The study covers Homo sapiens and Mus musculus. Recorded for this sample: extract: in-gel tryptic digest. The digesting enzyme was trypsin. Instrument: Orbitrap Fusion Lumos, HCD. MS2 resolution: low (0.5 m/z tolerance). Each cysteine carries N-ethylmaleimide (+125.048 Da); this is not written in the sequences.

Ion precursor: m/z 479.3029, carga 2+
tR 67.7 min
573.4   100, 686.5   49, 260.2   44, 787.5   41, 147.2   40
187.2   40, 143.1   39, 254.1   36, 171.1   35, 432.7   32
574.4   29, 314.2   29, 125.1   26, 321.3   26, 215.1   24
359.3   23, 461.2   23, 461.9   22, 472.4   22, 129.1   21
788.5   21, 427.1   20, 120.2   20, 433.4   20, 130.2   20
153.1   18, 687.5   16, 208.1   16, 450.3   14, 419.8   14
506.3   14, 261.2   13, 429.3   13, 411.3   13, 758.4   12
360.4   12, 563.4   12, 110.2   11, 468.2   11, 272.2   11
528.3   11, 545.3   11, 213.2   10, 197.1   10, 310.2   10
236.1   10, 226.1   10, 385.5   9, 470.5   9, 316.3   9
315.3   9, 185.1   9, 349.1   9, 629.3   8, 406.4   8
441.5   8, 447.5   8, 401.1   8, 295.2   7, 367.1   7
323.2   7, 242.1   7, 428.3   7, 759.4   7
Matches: {"(ac)-QTLTVLIK": 0.90}
Modified residues: acetylation on the N-terminus
Explained intensity: 45%
Cleavages seen: 6 of 7
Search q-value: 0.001
Stretches of unproven order: V5-L6
Ion assignments:
147.2	y1+
260.2	y2+
472.4	y4+
573.4	y5+
686.5	y6+
787.5	y7+
171.1	b1+
272.2	b2+
129.1	y1-H2O+
242.1	y2-H2O+
254.1	b2-H2O+
367.1	b3-H2O+
468.2	b4-H2O+
143.1	a1+
470.5	parent-H2O++
574.4	y5+ iso1
687.5	y6+ iso1
788.5	y7+ iso1